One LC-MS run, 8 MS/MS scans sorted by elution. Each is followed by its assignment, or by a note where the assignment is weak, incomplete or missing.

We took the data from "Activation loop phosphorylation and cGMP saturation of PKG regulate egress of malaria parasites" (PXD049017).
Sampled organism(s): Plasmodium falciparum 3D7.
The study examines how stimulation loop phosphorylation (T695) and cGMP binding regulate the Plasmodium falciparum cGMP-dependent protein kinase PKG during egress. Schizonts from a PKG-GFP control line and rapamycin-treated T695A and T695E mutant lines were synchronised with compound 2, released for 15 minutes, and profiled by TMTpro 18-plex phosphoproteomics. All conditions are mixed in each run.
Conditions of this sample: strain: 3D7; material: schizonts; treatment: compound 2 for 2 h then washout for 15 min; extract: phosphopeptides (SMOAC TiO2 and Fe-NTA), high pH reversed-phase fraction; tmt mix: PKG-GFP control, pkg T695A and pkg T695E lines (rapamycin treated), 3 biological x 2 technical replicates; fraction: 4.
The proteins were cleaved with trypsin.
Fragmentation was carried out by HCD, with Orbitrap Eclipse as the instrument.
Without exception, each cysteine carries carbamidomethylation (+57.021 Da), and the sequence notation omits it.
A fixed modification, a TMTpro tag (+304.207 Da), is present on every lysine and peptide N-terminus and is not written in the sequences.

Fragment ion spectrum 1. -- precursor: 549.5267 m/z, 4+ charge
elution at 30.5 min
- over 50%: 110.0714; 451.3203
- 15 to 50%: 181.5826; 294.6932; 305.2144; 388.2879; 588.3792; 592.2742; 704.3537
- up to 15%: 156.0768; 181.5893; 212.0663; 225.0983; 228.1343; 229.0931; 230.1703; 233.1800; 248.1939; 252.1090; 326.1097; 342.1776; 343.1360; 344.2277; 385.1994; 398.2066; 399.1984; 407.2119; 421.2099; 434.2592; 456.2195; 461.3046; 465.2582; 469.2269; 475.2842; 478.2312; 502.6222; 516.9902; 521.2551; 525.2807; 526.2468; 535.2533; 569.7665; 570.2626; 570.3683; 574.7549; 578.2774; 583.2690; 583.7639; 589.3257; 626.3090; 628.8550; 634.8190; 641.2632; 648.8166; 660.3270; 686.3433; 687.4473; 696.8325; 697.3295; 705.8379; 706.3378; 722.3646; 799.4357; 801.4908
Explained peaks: 110.0714 immonium H, 451.3203 y1, 588.3792 y2, 294.6932 y2²⁺, 305.2144 intact tag, 592.2742 b8-H3PO4²⁺, 704.3537 b4-H3PO4, 229.0931 internal NN, 478.2312 b6-H3PO4²⁺, 535.2533 b7-H3PO4²⁺, 706.3378 b10-H3PO4²⁺+i, 648.8166 b9-H3PO4²⁺, 801.4908 y4, 687.4473 y3, 421.2099 b5-H3PO4²⁺, 570.3683 y2-H2O, 705.8379 b10-H3PO4²⁺, 641.2632 b8²⁺, 589.3257 b3-H3PO4, 343.1360 internal NNN, 252.1090 internal HN, 475.2842 b2-H3PO4, 342.1776 internal NNI, 456.2195 internal NNNI, 344.2277 y3²⁺, 465.2582 y9³⁺, 628.8550 y8²⁺, 228.1343 internal NI
Ranked matches:
1. TS[Phospho]NDHNNNINVHK	55%
2. T[Phospho]SNDHNNNINVHK	45%

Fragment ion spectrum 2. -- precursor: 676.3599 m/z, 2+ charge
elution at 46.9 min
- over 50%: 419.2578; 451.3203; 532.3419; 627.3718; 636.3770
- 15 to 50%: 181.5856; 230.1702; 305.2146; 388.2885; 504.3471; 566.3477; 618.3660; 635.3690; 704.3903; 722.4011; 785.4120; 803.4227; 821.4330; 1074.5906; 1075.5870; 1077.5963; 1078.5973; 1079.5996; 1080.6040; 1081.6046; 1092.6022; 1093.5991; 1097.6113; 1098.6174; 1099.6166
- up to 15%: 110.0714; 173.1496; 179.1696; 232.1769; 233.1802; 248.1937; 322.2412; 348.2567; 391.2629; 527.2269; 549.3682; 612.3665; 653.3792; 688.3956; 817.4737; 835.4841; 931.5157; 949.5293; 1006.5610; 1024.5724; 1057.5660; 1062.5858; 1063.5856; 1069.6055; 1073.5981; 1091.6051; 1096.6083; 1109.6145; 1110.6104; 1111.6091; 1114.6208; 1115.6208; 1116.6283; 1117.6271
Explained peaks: 627.3718 precursor-H3PO4²⁺, 419.2578 b2, 451.3203 y1, 532.3419 b3, 305.2146 intact tag, 504.3471 a3, 803.4227 b6-H3PO4, 722.4011 y4-H3PO4, 635.3690 y3-H3PO4, 566.3477 y2, 688.3956 b5-H3PO4, 391.2629 a2, 835.4841 y5-H3PO4
Ranked matches:
1. GGLSS[Phospho]DK	55%
2. GGLS[Phospho]SDK	45%

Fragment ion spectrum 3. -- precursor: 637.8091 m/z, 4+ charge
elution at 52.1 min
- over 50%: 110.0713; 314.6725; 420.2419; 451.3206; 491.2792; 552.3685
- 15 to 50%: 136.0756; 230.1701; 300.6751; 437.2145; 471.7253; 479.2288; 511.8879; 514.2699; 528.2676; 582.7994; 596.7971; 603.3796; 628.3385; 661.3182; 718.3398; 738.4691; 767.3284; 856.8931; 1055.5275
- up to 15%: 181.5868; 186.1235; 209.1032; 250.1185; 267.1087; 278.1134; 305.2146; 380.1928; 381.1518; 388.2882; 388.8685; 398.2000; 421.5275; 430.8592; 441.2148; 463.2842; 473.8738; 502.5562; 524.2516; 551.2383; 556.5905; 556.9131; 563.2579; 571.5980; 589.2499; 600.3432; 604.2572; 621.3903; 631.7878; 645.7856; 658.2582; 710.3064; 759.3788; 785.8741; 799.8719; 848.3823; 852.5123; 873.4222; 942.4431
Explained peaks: 451.3206 y1, 110.0713 immonium H, 552.3685 y2, 420.2419 b1, 491.2792 b2, 314.6725 b3²⁺, 471.7253 b6-H3PO4²⁺, 628.3385 b3, 528.2676 b7-H3PO4²⁺, 511.8879 b10³⁺, 136.0756 immonium Y, 718.3398 b10-H3PO4²⁺, 856.8931 b12-H3PO4²⁺, 596.7971 b8-H3PO4²⁺, 661.3182 b9-H3PO4²⁺, 1055.5275 b7-H3PO4, 437.2145 b5²⁺, 767.3284 b10²⁺, 738.4691 y4, 942.4431 b6-H3PO4, 759.3788 b4, 209.1032 internal AH, 473.8738 b9³⁺, 380.1928 b4²⁺, 305.2146 intact tag, 645.7856 b8²⁺, 873.4222 b5, 430.8592 b8³⁺, 799.8719 b11-H3PO4²⁺, 278.1134 internal NY, 600.3432 a3, 463.2842 a2, 267.1087 internal HE, 381.1518 internal HEN, 250.1185 internal NY-CO, 710.3064 b9²⁺, 621.3903 y3-H2O, 604.2572 b12³⁺, 852.5123 y5
Ranked matches:
1. DAHMNS[Phospho]LHENYNVSTK	99%

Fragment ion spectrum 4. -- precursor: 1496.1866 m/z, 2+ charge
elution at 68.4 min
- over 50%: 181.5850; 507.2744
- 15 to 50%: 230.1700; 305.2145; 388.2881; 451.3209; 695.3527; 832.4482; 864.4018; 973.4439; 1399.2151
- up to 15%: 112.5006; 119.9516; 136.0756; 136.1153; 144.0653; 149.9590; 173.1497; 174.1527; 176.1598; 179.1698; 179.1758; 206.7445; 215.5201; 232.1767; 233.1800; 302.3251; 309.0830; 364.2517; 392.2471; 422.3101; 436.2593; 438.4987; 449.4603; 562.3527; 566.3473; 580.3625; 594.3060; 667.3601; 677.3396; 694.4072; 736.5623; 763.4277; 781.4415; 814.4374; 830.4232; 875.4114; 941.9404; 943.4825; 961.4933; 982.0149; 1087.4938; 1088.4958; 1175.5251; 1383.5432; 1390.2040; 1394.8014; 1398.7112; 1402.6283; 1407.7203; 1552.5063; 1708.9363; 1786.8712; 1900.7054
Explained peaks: 507.2744 b2, 305.2145 intact tag, 451.3209 y1, 973.4439 b6, 695.3527 b4, 594.3060 b3, 562.3527 y2-H2O, 667.3601 a4, 580.3625 y2, 763.4277 y4-H3PO4, 694.4072 y3, 392.2471 b1, 1402.6283 b10, 136.0756 immonium Y, 364.2517 a1, 1087.4938 b7, 677.3396 b4-H2O
Ranked matches:
1. SDSTYDNSLDKES[Phospho]S[Phospho]NEK	90%
2. SDSTYDNS[Phospho]LDKES[Phospho]SNEK	5%

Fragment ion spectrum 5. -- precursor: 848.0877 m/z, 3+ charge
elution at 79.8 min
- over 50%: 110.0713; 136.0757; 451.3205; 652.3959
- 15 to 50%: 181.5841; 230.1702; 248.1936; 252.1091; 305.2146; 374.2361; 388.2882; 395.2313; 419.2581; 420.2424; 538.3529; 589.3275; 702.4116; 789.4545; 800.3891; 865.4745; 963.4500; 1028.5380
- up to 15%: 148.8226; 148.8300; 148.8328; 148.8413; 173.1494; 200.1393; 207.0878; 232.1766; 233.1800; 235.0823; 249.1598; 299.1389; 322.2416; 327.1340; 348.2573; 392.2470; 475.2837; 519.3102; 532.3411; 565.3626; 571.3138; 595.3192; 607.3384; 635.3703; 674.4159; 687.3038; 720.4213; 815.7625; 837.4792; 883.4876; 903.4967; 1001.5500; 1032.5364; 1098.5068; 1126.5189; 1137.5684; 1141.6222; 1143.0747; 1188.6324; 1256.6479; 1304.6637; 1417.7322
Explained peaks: 136.0757 immonium Y, 451.3205 y1, 652.3959 y3, 110.0713 immonium H, 865.4745 b5-H3PO4, 538.3529 y2, 305.2146 intact tag, 702.4116 b4-H3PO4, 589.3275 b3-H3PO4, 800.3891 b4, 252.1091 internal NH, 963.4500 b5, 1028.5380 b6-H3PO4, 789.4545 y4, 395.2313 y4²⁺, 687.3038 b3, 1256.6479 b8-H3PO4, 475.2837 b2-H3PO4, 1032.5364 y6, 299.1389 internal YY-CO, 635.3703 y3-NH3, 392.2470 b1, 1188.6324 y8, 327.1340 internal YY, 1141.6222 b7-H3PO4, 1126.5189 b6, 903.4967 y5
Ranked matches:
1. ST[Phospho]NLYYIDGVENHNSK	55%
2. S[Phospho]TNLYYIDGVENHNSK	40%

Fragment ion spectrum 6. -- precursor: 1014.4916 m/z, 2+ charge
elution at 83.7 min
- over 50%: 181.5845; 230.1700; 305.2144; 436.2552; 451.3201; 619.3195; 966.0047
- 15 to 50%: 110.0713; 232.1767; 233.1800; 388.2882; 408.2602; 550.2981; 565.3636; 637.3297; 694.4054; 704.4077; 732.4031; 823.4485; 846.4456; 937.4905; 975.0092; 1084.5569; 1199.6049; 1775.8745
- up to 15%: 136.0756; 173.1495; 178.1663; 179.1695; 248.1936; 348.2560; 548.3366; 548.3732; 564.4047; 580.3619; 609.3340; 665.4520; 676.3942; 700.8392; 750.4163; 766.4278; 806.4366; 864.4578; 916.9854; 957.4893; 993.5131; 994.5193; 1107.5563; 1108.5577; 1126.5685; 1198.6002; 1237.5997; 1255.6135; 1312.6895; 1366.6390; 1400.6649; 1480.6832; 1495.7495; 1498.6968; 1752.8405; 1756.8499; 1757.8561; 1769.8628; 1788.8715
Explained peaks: 305.2144 intact tag, 451.3201 y1, 619.3195 b3-H3PO4, 436.2552 b1, 550.2981 b2, 565.3636 y2, 408.2602 a1, 732.4031 b4-H3PO4, 694.4054 y3, 846.4456 b5-H3PO4, 937.4905 y5, 823.4485 y4, 1084.5569 y6, 1198.6002 y7, 993.5131 b6-H3PO4, 676.3942 y3-H2O, 548.3366 y2-NH3, 1107.5563 b7-H3PO4
Ranked matches:
1. MNS[Phospho]INFNEENK	99%

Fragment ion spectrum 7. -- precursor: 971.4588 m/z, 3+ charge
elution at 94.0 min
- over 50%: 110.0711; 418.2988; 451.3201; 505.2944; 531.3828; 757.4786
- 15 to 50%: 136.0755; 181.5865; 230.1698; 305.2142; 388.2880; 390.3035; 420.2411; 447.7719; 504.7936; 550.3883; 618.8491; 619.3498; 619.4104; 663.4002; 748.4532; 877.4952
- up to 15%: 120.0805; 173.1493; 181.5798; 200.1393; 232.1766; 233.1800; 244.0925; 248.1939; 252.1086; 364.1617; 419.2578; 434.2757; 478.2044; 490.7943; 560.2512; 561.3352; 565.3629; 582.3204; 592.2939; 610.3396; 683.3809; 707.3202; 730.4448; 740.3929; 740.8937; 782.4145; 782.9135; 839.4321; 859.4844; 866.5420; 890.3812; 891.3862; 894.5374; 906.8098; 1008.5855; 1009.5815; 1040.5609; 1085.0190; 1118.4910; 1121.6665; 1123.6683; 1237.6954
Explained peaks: 451.3201 y1, 531.3828 b2, 418.2988 b1, 757.4786 b4, 110.0711 immonium H, 504.7936 b6²⁺, 447.7719 b5²⁺, 305.2142 intact tag, 136.0755 immonium Y, 390.3035 a1, 619.3498 b8²⁺+i, 748.4532 y4-H3PO4, 619.4104 y3-H3PO4, 550.3883 y2, 618.8491 b8²⁺, 877.4952 y5-H3PO4, 894.5374 b5, 561.3352 b7²⁺, 252.1086 internal HN, 1121.6665 b7, 740.8937 b10²⁺+i, 1009.5815 b6+i, 1040.5609 y6-H3PO4, 1008.5855 b6, 478.2044 internal PEHN, 866.5420 a5, 364.1617 internal PEH, 740.3929 b10²⁺, 244.0925 internal DQ, 610.3396 b8-NH3²⁺
Ranked matches:
1. ILPEHNIDQDT[Phospho]NYEES[Phospho]VK	95%

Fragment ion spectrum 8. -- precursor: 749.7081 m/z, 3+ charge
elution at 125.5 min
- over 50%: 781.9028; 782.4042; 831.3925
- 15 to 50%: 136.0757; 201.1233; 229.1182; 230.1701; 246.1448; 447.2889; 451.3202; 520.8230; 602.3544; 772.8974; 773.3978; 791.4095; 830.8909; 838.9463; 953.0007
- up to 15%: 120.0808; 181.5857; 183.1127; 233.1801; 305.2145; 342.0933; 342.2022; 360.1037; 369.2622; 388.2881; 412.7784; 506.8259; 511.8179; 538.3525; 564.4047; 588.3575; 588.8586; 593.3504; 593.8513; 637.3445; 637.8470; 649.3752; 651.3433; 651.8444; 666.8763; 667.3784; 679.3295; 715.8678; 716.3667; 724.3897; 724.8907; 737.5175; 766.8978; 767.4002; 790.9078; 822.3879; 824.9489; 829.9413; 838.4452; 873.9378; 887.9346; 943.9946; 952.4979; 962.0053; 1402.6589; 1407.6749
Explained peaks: 782.4042 b8-H3PO4²⁺+i, 831.3925 b8²⁺+i, 781.9028 b8-H3PO4²⁺, 830.8909 b8²⁺, 520.8230 b4-H3PO4²⁺, 229.1182 y2-NH3, 447.2889 b3-H3PO4²⁺, 136.0757 immonium Y, 838.9463 b9-H3PO4²⁺+i, 602.3544 b5-H3PO4²⁺, 246.1448 y2, 305.2145 intact tag, 724.8907 b7-H3PO4²⁺+i, 651.8444 b5²⁺+i, 667.3784 b6-H3PO4²⁺+i, 369.2622 b1²⁺, 651.3433 b5²⁺, 838.4452 b9-H3PO4²⁺, 724.3897 b7-H3PO4²⁺, 716.3667 b6²⁺+i, 666.8763 b6-H3PO4²⁺, 120.0808 immonium F, 342.2022 internal DLL, 952.4979 b11-H3PO4²⁺, 715.8678 b6²⁺, 737.5175 b1, 342.0933 internal EDD-H2O, 360.1037 internal EDD, 412.7784 b2²⁺
Ranked matches:
1. KSS[Phospho]FYEDDLLDIN	95%